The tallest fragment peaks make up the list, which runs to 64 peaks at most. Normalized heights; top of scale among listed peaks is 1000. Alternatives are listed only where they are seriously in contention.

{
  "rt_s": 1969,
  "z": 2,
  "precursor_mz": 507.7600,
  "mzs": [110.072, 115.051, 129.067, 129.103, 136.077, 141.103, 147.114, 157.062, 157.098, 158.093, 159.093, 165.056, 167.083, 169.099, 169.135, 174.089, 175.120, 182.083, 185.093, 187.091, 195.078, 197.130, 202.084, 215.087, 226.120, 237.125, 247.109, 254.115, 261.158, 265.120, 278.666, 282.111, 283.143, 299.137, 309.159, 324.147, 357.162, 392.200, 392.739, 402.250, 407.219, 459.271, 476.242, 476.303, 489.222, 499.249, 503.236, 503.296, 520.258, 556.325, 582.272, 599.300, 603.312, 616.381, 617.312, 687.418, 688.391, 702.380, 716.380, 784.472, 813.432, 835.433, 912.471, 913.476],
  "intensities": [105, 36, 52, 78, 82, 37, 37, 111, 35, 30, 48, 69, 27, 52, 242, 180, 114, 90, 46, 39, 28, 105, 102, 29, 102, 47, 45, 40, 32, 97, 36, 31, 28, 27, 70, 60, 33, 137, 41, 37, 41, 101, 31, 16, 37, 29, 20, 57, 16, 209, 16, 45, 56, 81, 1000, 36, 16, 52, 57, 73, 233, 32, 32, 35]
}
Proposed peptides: {"NSPVPQMGGK": "firm"}
Chemical formula: C42H71N13O14S
Calculated monoisotopic mass: 1013.4964 Da
Precursor mass error: +8.9 ppm
Share of listed intensity explained: 55%
Source protein: Thrombospondin-2 (THBS2, P35442)
Protein's organism: Homo sapiens
Annotated peaks: 115.051 -> int GG, 129.103 -> y(1)-H2O, 147.114 -> y(1), 157.098 -> int SP-CO, 167.083 -> int SP-H2O, 169.135 -> int PV-CO, 174.089 -> a(2), 185.093 -> int SP, 197.130 -> int PV, 202.084 -> b(2), 226.120 -> int PQ, 261.158 -> y(3), 282.111 -> b(3)-NH3, 299.137 -> b(3), 309.159 -> y(6)^2, 357.162 -> int PQM, 392.200 -> y(4), 407.219 -> y(8)^2, 499.249 -> prec-NH3^2, 503.236 -> y(5)-NH3, 520.258 -> y(5), 617.312 -> y(6), 716.380 -> y(7), 813.432 -> y(8)

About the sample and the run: Sample source (organism): Homo sapiens. Ions fragmented via HCD.